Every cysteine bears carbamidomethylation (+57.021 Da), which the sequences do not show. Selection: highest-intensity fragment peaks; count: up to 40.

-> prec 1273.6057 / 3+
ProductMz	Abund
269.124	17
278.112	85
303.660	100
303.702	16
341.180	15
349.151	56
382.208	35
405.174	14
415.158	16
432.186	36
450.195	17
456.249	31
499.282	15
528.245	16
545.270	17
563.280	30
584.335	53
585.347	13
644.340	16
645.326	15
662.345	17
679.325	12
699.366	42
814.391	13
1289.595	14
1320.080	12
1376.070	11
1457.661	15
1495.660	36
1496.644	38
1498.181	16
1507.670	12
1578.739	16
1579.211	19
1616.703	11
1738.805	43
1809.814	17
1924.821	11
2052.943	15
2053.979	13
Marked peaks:
278.112 → b2
341.180 → y3-H2O
349.151 → b3
382.208 → int(PVGQ)
432.186 → b4-H2O
450.195 → b4
456.249 → y4
545.270 → b5-H2O
563.280 → b5
584.335 → y5
644.340 → b6-H2O
645.326 → b6-NH3
662.345 → b6
679.325 → y11++
699.366 → y6
814.391 → y7
1578.739 → y27++
1738.805 → y15
Candidate: YNATLVYISTDYVFDGEKPVGQEWEVDDKPDPK as its M+1 isotope
Estimated confidence: favoured
Alternative assignments: YNATLVYISTDYVFDGEKPVGQ(+0.98)EWEVDDKPDPK - outside chance
Either deamidation, or the instrument picked a heavier isotope.
Precursor neutral mass: 3817.795 Da (M+1 peak)

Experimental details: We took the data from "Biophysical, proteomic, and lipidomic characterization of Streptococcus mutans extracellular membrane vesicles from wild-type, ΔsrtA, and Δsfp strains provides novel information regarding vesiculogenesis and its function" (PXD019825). Taxon: Streptococcus mutans serotype C. Sample details: material: cytoplasmic membrane; medium: Terleckyj defined medium; genotype: wild type. For digestion, trypsin was used. Instrument of acquisition: Q Exactive HF.